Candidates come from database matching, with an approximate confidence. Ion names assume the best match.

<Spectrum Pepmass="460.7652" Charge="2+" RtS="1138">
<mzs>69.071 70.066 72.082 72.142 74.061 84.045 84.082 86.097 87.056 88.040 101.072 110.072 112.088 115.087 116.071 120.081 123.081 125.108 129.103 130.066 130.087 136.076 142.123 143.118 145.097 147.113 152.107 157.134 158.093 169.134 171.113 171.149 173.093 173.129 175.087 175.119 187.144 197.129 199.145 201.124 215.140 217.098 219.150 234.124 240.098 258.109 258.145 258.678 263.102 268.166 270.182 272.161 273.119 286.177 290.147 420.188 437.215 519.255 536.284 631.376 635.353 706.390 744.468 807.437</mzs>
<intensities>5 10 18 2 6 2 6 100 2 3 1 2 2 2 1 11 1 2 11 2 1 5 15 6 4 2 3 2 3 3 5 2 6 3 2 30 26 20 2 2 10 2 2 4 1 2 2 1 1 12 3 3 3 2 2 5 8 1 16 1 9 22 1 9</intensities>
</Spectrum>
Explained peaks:
175.12: y1
290.15: y2
437.22: y3
536.28: y4
635.35: y5
706.39: y6
807.44: y7
215.14: b2
286.18: b3
158.09: y1-NH3
273.12: y2-NH3
420.19: y3-NH3
519.26: y4-NH3
197.13: b2-H2O
268.17: b3-H2O
187.14: a2
143.12: int AV-CO
145.10: int TA-CO
171.11: int AV
171.15: int VV-CO
173.09: int TA
199.15: int VV
263.10: int FD
270.18: int AVV
272.16: int TAV
72.08: immonium V
74.06: immonium T
86.10: immonium L/I
88.04: immonium D
112.09: immonium R-NH3
120.08: immonium F
Candidate peptides:
1) ITAVVFDR | very high, 99%
Mods: none
Calculated mass: 919.5127 Da
Precursor error: +3.4 ppm
Protein: Large ribosomal subunit protein uL18 (rplR, A0A0K2G9N2)
Protein's organism: Nitrospira moscoviensis
Residues whose order the peaks leave open: none

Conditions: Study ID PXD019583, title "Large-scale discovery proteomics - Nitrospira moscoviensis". Source organism: Nitrospira moscoviensis. The sample was digested using trypsin. The mass spectrometer was Q Exactive.